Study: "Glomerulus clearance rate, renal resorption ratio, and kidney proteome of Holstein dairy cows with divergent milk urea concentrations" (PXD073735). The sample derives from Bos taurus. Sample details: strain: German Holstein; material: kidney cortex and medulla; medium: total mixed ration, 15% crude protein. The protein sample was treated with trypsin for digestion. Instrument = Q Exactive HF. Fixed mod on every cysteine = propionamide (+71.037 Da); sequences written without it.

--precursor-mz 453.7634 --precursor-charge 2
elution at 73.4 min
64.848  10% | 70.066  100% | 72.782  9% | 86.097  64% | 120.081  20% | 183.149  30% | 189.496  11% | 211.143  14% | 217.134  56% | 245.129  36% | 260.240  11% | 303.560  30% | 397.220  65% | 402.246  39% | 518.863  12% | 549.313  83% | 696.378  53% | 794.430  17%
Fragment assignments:
402.246 y4
549.313 y5
696.378 y6
397.220 y7^2
211.143 b2
183.149 a2
217.134 internal-PF-CO
245.129 internal-PF
70.066 immonium P
86.097 immonium L/I
120.081 immonium F
Call: LPFFGLGR
Confidence: very strong
Lower-ranked matches: none in contention
Precursor mass error: -0.1 ppm
Bonds covered: 4 of 7
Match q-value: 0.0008
Source protein: Small ribosomal subunit protein mS34 (MRPS34, P82929)
Residues: 71-78
Order not shown by the fragments: G5-R8